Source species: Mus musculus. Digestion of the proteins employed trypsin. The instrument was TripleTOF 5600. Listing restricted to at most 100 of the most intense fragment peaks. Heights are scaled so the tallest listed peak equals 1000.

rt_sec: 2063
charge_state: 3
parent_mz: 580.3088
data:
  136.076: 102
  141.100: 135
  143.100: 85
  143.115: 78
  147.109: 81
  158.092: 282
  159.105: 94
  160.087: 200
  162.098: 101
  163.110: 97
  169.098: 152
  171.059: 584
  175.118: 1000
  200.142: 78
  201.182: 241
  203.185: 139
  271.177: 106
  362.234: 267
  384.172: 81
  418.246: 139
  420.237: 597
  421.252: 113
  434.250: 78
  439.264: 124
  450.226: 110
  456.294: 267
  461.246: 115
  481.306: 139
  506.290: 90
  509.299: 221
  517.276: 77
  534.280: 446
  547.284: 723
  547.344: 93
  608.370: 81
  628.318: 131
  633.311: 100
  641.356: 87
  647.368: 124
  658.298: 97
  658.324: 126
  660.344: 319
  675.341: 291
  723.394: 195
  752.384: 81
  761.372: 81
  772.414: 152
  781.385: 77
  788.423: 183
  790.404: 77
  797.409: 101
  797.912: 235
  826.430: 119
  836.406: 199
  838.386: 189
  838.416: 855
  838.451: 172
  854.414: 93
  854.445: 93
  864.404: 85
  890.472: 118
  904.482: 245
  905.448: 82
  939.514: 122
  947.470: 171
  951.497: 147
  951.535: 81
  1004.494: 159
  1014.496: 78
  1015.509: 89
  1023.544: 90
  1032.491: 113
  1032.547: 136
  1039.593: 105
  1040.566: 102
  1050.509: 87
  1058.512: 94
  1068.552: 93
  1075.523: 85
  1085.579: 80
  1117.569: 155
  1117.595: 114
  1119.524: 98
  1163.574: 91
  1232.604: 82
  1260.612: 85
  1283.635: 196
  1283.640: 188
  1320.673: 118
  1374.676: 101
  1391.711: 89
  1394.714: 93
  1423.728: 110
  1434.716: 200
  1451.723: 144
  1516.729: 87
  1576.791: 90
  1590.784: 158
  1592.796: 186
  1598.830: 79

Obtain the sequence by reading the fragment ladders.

The 3+ precursor at m/z 580.3088 corresponds to a neutral mass of 1737.905 Da.

With water plus a proton (19.018) as the starting point, the y ladder from the C-terminus reads:
y1 175.118: +156.100 = R
y ion 450.226: +275.108 = perhaps F + Q, or M(+15.99) + Q (order unknown)
y ion 547.284: +97.058 = P
y ion 675.341: +128.057 = Q
y ion 788.423: +113.082 = L/I
From: last y ion; to: whole peptide (MH+); difference: 950.49 = an unread stretch

b ladder from the N-terminus, baseline proton = 1.007:
b1 362.234: +361.227 = G with the terminal +304.21
b2 509.299: +147.065 = F
b3 608.370: +99.071 = V
b4 723.394: +115.024 = D
b5 838.416: +115.022 = D
b6 951.497: +113.081 = L/I

Sequence with mass gaps: [+304.2054]-GFVDDLLQP<gap 275.108>R. Mass does not tell L from I, so L stands for either.

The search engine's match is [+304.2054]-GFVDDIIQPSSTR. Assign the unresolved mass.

275.108: SST, 275.112 by calculation
Its calculated mass is 1737.920 Da, and the precursor gives 1737.905.

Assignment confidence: 99%
Assignments:
mz,ion
175.12,y1
450.23,y4
547.28,y5
675.34,y6
788.42,y7
362.23,b1
509.30,b2
608.37,b3
723.39,b4
838.42,b5
951.50,b6
158.09,y1-NH3
658.32,y6-NH3
481.31,a2